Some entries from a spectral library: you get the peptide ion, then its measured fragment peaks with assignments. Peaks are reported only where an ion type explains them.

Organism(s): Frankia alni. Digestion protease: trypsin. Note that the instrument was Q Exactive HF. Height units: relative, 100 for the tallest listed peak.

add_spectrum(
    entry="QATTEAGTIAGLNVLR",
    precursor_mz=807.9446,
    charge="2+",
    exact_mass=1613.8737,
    peaks=[(172.108, 16.67, "a2"), (175.120, 19.42, "y1"), (182.093, 12.67, "b2-H2O"), (183.076, 10.48, "b2-NH3"), (185.092, 7.65, "internal TT-H2O"), (200.103, 30.57, "b2"), (203.102, 6.68, "internal TT"), (213.086, 6.74, "internal TE-H2O"), (231.097, 8.01, "internal TE"), (283.139, 11.00, "b3-H2O"), (284.122, 13.02, "b3-NH3"), (288.202, 7.93, "y2"), (301.151, 11.41, "b3"), (302.134, 7.59, "internal TEA"), (384.187, 8.32, "b4-H2O"), (385.171, 11.54, "b4-NH3"), (501.315, 11.15, "y4"), (513.232, 11.76, "b5-H2O"), (514.218, 7.49, "b5-NH3"), (531.238, 5.54, "b5"), (584.270, 8.12, "b6-H2O"), (585.256, 4.87, "b6-NH3"), (614.398, 5.91, "y5"), (641.286, 2.65, "b7-H2O"), (671.419, 38.09, "y6"), (742.458, 67.04, "y7"), (798.939, 63.57, "prec-H2O 2+"), (855.546, 31.03, "y8"), (956.593, 25.20, "y9"), (995.591, 7.25, "y10-H2O"), (1013.611, 100.00, "y10"), (1066.633, 5.52, "y11-H2O"), (1084.646, 81.88, "y11"), (1195.676, 5.32, "y12-H2O"), (1213.688, 32.71, "y12"), (1314.737, 31.91, "y13"), (1415.786, 33.11, "y14")]
)
Certainty: confident